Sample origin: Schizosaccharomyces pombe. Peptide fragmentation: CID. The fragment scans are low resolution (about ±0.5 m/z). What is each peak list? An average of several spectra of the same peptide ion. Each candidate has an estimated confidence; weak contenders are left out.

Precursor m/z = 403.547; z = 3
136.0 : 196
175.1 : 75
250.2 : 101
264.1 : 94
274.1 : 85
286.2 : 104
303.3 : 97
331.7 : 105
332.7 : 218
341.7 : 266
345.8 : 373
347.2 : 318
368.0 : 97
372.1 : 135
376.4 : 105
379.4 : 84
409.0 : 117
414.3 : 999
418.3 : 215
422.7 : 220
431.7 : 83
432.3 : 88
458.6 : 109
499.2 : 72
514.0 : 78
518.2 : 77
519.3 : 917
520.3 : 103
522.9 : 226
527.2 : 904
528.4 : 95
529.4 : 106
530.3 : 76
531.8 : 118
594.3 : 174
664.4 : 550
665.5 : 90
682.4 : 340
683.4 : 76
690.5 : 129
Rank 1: REQIYTAAEK (confidence 50%); alternatively REQLYTAAEK (confidence 50%)
Interpreted peaks under the best match: imm Y = 136.0, b4^2 = 264.1, b2 = 286.2, y6^2 = 341.7, b5^2 = 345.8, y3 = 347.2, b3 = 414.3, y4 = 418.3, b7^2 = 431.7, y5 = 519.3, y5 M+1 = 520.3, b9-H2O^2 = 522.9, y9^2 or b4 = 527.2, b9^2 = 531.8, y6 = 682.4, y6 M+1 = 683.4, b5 = 690.5